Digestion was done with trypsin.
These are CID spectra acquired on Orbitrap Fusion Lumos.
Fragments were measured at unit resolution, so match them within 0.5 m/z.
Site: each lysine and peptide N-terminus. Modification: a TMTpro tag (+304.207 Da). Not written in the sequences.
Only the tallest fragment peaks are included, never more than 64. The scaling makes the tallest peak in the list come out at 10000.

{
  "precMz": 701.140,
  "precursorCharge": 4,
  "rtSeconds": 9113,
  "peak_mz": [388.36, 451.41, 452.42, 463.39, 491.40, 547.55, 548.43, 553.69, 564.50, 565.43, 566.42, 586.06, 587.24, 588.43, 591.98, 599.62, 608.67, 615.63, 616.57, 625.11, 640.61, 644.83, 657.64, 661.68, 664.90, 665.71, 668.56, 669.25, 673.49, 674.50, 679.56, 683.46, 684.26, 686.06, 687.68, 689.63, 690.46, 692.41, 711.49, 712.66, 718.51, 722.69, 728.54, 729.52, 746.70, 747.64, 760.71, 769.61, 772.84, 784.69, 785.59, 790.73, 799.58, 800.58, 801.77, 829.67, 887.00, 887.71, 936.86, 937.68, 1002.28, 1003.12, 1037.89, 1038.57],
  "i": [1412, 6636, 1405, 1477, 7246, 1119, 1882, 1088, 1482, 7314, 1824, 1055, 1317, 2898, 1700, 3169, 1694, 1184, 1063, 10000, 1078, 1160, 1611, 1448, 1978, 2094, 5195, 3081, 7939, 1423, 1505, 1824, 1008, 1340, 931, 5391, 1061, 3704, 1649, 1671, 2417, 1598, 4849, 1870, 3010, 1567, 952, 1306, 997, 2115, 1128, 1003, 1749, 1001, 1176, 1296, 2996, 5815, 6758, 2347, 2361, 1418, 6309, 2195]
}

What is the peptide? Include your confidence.
HYLPLSSILDTLDVMAYNK
Estimated confidence: confident, 99%

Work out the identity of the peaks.
451.41 is y1 +K, 565.43 is y2 +N, 728.54 is y3 +Y, 799.58 is y4 +A, 718.51 is b3 +HYL, 608.67 is b8++, 664.90 is b9++ +L, 722.69 is b10++ +D, 829.67 is b12++ +TL, 887.00 is b13++ +D, 936.86 is b14++ +V, 1002.28 is b15++ +M, 1037.89 is b16++ +A, 548.43 is y2-NH3, 711.49 is y3-NH3, 452.42 is y1 13C, 566.42 is y2 13C, 729.52 is y3 13C, 800.58 is y4 13C